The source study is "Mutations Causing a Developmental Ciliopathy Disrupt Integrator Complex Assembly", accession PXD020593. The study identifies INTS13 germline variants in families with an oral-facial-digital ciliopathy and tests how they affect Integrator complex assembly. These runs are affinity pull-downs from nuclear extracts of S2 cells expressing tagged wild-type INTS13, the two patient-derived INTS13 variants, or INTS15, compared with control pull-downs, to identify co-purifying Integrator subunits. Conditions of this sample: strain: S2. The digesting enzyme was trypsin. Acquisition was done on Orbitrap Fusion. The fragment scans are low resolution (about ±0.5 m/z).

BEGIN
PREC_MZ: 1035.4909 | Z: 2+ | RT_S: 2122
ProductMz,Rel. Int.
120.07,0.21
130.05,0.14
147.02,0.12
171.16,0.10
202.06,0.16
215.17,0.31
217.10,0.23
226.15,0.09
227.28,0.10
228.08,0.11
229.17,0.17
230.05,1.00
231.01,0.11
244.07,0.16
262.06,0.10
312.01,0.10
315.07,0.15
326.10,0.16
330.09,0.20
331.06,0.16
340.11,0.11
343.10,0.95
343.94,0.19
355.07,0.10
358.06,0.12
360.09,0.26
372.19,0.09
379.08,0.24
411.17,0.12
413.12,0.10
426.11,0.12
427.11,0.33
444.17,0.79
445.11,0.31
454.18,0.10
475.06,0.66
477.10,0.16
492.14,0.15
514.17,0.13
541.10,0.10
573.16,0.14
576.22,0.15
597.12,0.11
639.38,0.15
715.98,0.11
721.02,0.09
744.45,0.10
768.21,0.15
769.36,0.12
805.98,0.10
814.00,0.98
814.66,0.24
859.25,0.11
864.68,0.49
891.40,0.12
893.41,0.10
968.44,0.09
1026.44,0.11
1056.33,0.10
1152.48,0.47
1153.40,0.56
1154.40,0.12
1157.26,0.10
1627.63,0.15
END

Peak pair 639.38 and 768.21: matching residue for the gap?
The interval measures 128.83 and matches glutamate (E), residue mass 129.04.

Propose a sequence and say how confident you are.
NDITPFDDPSSLEFLTMK, high, 99%

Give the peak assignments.
147.02: y1
379.08: y3
492.14: y4
639.38: y5
768.21: y6
968.44: y8
1152.48: y10
814.00: y14^2
864.68: y15^2
230.05: b2
343.10: b3
444.17: b4
541.10: b5
130.05: y1-NH3
326.10: b3-NH3
426.11: b4-H2O
427.11: b4-NH3
202.06: a2
315.07: a3
1026.44: precursor-H2O^2
120.07: immonium F
445.11: b4 M+1

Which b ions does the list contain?
b2, b3, b4 and b5.

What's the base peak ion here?
You are looking at b2 at m/z 230.05, which corresponds to the first 2 residues (ND), charge 1+.